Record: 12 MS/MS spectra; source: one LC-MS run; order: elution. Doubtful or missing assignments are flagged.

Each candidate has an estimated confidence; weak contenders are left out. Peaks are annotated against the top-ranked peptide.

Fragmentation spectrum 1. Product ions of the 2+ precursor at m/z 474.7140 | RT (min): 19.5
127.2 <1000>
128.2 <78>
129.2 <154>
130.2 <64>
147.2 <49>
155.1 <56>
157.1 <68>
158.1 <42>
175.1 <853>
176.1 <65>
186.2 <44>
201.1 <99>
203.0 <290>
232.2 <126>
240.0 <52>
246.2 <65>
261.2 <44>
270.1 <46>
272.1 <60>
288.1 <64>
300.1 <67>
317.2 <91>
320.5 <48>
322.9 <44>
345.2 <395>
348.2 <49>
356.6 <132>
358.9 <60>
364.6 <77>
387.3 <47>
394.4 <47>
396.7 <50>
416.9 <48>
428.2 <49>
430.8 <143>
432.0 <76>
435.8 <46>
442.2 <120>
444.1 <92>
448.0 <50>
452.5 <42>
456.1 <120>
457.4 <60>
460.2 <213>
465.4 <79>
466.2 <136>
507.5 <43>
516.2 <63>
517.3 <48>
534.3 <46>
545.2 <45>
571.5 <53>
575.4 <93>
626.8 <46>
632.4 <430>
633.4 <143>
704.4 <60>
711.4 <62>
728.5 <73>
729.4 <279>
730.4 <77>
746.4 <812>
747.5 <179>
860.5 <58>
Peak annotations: 157.1 y1-H2O | 175.1 y1 or a2 | 203.0 b2 | 232.2 y2 | 300.1 b3-NH3 | 317.2 b3 | 345.2 y3 | 442.2 y4-H2O | 460.2 y4 | 575.4 y5 | 632.4 y6 | 633.4 y6 M+1 | 729.4 y7-NH3 | 730.4 y7-NH3 M+1 | 746.4 y7 | 747.5 y7 M+1
Rank 1: AMNGDDLGR (confidence 99%)
Modified residues: none; Cleavages seen: 6 of 8; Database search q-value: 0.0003; Neutral mass: 947.413 Da

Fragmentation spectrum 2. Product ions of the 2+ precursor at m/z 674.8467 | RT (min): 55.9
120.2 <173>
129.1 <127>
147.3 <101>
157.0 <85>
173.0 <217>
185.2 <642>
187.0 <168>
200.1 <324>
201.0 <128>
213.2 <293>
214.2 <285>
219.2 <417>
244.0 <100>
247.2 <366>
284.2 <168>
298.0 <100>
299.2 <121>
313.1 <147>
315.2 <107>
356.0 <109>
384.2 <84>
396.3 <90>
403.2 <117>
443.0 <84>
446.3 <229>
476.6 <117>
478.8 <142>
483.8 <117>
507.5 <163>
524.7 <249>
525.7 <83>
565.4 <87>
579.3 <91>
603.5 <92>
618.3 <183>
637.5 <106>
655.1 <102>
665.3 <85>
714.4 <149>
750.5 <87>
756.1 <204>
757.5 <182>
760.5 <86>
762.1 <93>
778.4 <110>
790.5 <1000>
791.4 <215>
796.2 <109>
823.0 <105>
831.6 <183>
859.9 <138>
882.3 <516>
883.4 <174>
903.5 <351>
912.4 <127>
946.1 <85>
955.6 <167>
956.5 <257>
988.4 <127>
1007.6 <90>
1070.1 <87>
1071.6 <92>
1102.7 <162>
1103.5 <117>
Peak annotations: 219.2 a2 | 247.2 b2 | 315.2 y3-H2O | 446.3 y4 or b4 | 618.3 y6 | 714.4 b7-NH3 | 760.5 a8 | 790.5 y8 | 791.4 y8 M+1 | 903.5 y9 | 1102.7 y11 | 1103.5 y11 M+1
Rank 1: FVAQIGDGDLTGR (confidence 90%)
Modified residues: none; Cleavages seen: 4 of 12; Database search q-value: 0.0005; Protein: Methyl-accepting chemotaxis protein (KEC54_15885, A0A2N9AQD0); Neutral mass: 1347.679 Da

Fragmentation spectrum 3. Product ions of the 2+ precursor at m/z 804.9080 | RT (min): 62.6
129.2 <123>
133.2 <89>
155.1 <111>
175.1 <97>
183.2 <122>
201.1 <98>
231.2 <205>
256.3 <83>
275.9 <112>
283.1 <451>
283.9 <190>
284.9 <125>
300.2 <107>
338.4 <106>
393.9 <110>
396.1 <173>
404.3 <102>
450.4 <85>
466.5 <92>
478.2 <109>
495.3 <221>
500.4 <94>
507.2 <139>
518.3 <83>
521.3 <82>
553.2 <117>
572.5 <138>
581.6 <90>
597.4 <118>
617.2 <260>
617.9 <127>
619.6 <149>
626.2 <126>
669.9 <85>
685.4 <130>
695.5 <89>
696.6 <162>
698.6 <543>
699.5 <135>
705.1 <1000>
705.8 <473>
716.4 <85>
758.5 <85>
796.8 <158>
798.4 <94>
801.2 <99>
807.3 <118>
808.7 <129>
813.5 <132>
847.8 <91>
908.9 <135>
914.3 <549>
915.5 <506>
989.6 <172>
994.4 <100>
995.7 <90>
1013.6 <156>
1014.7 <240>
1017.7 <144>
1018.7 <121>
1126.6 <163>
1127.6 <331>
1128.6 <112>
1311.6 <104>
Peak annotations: 175.1 y1 | 183.2 b2-H2O | 201.1 b2 | 685.4 y5 | 695.5 b7 | 705.1 y12++ | 813.5 y6 | 914.3 y7 | 995.7 y8-H2O | 1013.6 y8 | 1126.6 y9 | 1311.6 y11
Rank 1: AEPGQLVTQYEFAR (confidence 99%)
Modified residues: none; Cleavages seen: 8 of 13; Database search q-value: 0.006; Protein: Phosphomethylpyrimidine synthase (thiC, A0AAX3WLL3); Neutral mass: 1607.801 Da

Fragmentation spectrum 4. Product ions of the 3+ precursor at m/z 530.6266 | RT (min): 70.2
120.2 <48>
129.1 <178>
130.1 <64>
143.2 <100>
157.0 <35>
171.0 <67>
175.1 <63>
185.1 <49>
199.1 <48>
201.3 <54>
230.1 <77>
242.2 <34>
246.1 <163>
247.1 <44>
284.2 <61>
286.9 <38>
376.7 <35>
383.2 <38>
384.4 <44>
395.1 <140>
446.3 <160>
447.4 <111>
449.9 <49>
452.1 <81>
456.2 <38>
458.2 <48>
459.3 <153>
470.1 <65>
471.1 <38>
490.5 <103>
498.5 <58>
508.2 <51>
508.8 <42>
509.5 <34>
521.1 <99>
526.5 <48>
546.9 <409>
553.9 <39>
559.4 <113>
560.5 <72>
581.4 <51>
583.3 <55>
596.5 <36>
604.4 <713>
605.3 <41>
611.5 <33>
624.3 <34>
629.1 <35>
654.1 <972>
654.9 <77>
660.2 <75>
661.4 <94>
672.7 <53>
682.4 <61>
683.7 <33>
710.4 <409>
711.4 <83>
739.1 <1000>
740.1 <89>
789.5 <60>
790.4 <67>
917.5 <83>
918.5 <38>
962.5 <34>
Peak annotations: 143.2 a2 | 171.0 b2 | 175.1 y1 | 284.2 b3 | 383.2 b4 | 452.1 b8++ | 459.3 y3 | 490.5 y7++ | 498.5 b5 | 508.8 b9++ | 546.9 y8++ | 604.4 y9++ | 611.5 b6 | 654.1 y10++ | 710.4 y11++ | 739.1 y12++
Rank 1: LGIVDIYELDRQR (confidence 99%)
Modified residues: none; Cleavages seen: 10 of 12; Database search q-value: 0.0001; Protein: Flagellar biosynthesis protein FliO (KEC54_14715, A0AAX3W8U3); Neutral mass: 1588.858 Da

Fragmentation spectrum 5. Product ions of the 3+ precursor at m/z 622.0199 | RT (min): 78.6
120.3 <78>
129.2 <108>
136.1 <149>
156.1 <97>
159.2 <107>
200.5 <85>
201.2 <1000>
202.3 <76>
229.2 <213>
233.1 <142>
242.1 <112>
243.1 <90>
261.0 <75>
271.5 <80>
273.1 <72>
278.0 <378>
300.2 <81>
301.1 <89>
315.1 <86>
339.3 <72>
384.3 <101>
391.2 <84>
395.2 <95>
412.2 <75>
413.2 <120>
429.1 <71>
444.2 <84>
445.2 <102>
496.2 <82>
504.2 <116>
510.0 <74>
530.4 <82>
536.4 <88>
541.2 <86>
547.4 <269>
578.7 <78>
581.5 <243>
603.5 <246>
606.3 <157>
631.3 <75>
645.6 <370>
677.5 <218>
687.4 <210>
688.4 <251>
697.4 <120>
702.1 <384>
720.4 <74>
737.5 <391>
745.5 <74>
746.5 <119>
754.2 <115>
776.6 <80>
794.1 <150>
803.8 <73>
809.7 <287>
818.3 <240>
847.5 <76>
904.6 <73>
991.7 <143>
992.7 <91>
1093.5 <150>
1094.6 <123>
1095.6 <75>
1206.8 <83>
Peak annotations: 120.3 immonium F | 136.1 immonium Y | 261.0 b2-NH3 | 278.0 b2 | 339.3 y6++ | 391.2 b3 | 444.2 b4-H2O | 445.2 b4-NH3 | 496.2 y9++ | 581.5 y11++ | 606.3 y5 | 645.6 y13++ | 677.5 y6 | 702.1 y14++ | 737.5 y15++ | 776.6 y7 | 794.1 y16++ | 904.6 y8 | 991.7 y9 | 992.7 y9 M+1
Rank 1: YNLALGAGLSQVAGKVFR (confidence 99%)
Modified residues: none; Cleavages seen: 10 of 17; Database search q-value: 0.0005; Neutral mass: 1863.038 Da

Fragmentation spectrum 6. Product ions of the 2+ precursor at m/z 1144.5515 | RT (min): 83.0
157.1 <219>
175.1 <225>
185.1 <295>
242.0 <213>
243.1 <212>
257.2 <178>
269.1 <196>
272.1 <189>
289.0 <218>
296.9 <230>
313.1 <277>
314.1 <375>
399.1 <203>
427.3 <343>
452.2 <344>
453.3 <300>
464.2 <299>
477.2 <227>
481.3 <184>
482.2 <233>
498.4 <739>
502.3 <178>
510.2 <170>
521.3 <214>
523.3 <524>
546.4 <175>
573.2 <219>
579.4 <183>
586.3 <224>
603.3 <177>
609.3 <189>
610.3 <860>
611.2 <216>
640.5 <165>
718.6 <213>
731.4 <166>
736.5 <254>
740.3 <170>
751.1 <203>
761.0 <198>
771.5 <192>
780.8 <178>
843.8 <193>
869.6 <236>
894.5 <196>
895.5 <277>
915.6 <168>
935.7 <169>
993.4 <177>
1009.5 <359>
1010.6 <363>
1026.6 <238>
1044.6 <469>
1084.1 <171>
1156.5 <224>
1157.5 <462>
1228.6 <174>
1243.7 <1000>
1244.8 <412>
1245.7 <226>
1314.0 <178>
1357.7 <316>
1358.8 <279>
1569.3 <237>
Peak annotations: 157.1 a2 or y1-H2O | 175.1 y1 | 185.1 b2 | 272.1 y2-NH3 | 313.1 b3 | 427.3 b4 | 452.2 y3 | 481.3 b5-NH3 | 498.4 b5 | 523.3 y4 | 610.3 y5 | 611.2 y5 M+1 | 894.5 y8 | 915.6 b9-NH3 | 1009.5 y9 | 1156.5 y10 | 1243.7 y11 | 1244.8 y11 M+1
Rank 1: ALQNAGYDVLSFDNGLSAYNR (confidence 99%)
Modified residues: none; Cleavages seen: 12 of 20; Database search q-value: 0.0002; Protein: Response regulator (BK022_11570, A0A1S1P663); Neutral mass: 2287.088 Da

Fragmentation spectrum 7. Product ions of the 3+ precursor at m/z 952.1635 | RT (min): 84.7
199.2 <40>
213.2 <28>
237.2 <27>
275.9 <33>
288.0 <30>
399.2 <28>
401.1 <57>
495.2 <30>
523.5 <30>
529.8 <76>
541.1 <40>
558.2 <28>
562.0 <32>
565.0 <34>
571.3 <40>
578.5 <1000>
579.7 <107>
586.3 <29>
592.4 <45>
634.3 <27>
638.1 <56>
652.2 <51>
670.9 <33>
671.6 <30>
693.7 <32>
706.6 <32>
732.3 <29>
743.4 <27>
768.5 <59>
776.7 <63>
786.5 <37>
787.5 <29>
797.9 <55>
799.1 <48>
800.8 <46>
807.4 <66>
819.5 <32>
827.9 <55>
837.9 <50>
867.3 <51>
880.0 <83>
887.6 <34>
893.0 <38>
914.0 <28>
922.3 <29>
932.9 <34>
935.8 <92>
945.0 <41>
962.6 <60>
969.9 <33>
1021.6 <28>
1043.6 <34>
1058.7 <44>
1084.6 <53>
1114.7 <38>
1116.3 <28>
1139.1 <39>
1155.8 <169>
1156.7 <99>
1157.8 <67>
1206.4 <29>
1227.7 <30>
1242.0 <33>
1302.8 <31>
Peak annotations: 578.5 y10++ | 586.3 b5 | 1043.6 b10 | 1058.7 y9 | 1155.8 y10 | 1156.7 y10 M+1 | 1227.7 b25++ | 1302.8 b13
Rank 1: GLHDYTVVTGTGTPDGGAPPYQVVALLR (confidence 90%)
Modified residues: none; Cleavages seen: 6 of 27; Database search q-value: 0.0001; Neutral mass: 2853.469 Da

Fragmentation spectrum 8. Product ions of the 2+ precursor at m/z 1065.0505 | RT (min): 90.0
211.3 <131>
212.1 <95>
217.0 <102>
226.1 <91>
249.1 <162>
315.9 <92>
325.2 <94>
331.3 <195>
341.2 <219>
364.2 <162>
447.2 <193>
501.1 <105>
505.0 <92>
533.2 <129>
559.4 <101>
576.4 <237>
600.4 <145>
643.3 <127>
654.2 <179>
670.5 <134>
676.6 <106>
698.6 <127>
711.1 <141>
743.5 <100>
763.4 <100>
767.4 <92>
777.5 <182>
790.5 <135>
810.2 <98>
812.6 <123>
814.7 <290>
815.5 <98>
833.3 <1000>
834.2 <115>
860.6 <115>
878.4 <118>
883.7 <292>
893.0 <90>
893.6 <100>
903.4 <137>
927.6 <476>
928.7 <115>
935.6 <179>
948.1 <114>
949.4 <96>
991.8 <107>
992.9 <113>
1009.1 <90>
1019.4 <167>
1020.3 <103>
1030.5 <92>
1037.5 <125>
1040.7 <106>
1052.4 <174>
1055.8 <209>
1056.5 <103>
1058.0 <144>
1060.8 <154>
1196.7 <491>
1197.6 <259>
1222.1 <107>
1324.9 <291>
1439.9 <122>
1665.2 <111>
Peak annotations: 217.0 b2 | 331.3 y3 | 364.2 b3 | 447.2 b4-H2O | 559.4 y5 | 743.5 y7 | 833.3 y17++ | 883.7 y18++ | 927.6 y9 | 928.7 y9 M+1 | 1030.5 b10 | 1196.7 y12 | 1197.6 y12 M+1 | 1324.9 y13 | 1439.9 y14
Rank 1: SEFTPAGDQPTAIAALVEGVR (confidence 99%)
Modified residues: none; Cleavages seen: 11 of 20; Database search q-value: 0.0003; Protein: UvrABC system protein B (uvrB, A0AAX3WCL1); Neutral mass: 2128.086 Da

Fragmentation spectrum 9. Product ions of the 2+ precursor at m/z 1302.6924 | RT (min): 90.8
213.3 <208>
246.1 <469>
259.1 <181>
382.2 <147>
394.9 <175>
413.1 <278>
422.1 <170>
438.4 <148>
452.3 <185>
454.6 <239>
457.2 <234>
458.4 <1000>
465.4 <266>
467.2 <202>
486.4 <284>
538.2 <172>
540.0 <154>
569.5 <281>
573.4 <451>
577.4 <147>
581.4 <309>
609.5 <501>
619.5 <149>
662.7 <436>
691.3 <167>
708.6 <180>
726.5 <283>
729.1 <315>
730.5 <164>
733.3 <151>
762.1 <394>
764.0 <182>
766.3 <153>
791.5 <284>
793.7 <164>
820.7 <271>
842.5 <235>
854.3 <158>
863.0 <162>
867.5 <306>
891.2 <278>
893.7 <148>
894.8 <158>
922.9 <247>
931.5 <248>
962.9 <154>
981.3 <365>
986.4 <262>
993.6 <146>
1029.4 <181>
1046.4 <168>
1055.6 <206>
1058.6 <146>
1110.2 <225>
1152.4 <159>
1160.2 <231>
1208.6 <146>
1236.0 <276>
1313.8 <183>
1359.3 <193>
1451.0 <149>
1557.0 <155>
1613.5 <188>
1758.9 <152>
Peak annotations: 246.1 y2 | 458.4 y4 | 573.4 y5 | 581.4 a8 | 609.5 b8 | 708.6 b9 | 729.1 y7 | 842.5 y8 | 893.7 b12 | 1055.6 y11 | 1451.0 b19
Rank 1: AAGPVGGVVGGAVGAATGTVGGVLGVDPDAR (confidence 90%)
Modified residues: none; Cleavages seen: 10 of 30; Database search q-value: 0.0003; Protein: Carboxylesterase (KEC54_12470, A0A1P8QUP8); Neutral mass: 2603.370 Da

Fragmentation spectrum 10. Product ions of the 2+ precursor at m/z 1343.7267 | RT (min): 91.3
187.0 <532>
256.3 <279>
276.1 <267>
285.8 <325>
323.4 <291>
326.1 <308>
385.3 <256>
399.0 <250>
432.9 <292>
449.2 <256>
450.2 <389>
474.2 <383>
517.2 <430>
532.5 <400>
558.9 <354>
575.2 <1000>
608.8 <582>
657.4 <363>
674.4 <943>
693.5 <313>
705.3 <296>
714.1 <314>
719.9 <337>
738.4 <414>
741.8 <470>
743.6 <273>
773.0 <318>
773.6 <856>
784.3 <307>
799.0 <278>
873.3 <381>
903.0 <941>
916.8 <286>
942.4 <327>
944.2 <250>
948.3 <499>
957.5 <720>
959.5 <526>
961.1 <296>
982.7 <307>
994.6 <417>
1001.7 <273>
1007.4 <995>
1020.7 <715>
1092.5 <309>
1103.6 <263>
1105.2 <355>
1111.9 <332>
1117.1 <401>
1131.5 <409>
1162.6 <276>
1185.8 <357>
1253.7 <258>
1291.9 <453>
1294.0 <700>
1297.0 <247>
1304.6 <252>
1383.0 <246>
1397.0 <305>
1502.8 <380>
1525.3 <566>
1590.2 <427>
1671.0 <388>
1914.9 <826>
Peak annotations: 187.0 b2 | 575.2 b5 | 657.4 y6 | 674.4 b6 | 957.5 b9 | 1304.6 y12 | 1502.8 y14
Rank 1: GELQFVVPSQVVVEFKDGAVSVQPK (confidence 90%)
Modified residues: none; Cleavages seen: 7 of 24; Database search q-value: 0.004; Protein: Large ribosomal subunit protein uL6 (rplF, A9W4S5); Neutral mass: 2685.439 Da

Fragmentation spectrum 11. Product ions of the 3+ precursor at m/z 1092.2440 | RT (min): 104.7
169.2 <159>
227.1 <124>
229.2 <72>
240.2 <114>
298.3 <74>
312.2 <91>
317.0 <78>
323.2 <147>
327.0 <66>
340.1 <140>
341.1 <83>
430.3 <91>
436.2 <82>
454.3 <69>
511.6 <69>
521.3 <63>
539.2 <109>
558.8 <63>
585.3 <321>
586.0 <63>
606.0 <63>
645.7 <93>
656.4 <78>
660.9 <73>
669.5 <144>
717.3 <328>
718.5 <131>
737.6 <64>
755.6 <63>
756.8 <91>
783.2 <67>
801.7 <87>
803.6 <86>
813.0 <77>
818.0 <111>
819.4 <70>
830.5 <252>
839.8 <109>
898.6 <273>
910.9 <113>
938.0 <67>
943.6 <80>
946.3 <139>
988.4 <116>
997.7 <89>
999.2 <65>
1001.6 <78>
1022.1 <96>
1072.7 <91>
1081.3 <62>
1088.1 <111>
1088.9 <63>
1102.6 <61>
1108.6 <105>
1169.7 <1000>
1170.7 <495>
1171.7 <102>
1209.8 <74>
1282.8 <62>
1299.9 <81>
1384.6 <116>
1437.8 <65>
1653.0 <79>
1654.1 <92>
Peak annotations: 229.2 y2-NH3 | 430.3 y4 | 585.3 y11++ | 669.5 b12++ | 717.3 y7 | 718.5 y7 M+1 | 818.0 b15-H2O++ | 830.5 y8 | 898.6 b7 | 910.9 b17++ or y18-H2O++ | 943.6 y9 | 946.3 b18++ | 1072.7 y10 | 1108.6 b9 | 1169.7 y11 | 1170.7 y11 M+1 | 1209.8 b10 | 1282.8 y12 | 1437.8 y14-NH3 | 1653.0 b15 | 1654.1 b15 M+1
Rank 1: FRTLGC(cam)YPLTGAVESPAATLPEIIGETLAAR (confidence 99%)
Modified residues: carbamidomethylation on C6; Cleavages seen: 13 of 30; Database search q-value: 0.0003; Protein: Sulfate adenylyltransferase subunit 2 (cysD, A9W4X2); Neutral mass: 3273.710 Da

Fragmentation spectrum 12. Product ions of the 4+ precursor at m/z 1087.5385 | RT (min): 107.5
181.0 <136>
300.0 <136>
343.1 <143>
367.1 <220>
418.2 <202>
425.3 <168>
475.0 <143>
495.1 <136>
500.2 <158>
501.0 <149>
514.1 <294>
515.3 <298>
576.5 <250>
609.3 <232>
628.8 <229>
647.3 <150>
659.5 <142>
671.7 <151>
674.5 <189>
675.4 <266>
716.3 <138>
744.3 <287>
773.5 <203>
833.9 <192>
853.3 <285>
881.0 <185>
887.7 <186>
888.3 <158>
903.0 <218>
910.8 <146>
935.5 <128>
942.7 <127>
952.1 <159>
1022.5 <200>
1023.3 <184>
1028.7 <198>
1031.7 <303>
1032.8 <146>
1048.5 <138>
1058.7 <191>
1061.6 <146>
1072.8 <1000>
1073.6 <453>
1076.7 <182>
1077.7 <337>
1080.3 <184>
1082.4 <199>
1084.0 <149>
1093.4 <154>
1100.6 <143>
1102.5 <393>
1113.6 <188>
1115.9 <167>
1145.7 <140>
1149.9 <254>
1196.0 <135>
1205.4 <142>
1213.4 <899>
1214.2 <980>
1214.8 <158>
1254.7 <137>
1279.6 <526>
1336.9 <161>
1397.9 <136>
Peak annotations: 500.2 b5-H2O | 674.5 y5 or b7 | 935.5 b9 | 1048.5 b10 | 1072.8 y9 | 1073.6 y9 M+1 | 1145.7 b11 | 1213.4 y22++ | 1397.9 y12
Rank 1: TTDVTGVC(cam)TLPEGTEMVMPGDNVTMDVVLIVPVAMEEKLR (confidence 60%); or something else (confidence 40%)
Neutral mass: 4346.125 Da

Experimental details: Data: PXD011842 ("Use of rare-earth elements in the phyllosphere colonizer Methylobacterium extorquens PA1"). Derived from Methylorubrum extorquens PA1. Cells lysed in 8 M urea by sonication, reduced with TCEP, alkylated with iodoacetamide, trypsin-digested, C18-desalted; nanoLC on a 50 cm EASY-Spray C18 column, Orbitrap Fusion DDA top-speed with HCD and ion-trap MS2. Digest: trypsin. The mass spectrometer used was Orbitrap Fusion, with HCD as the fragmentation method. The fragment scans are low resolution (about ±0.5 m/z).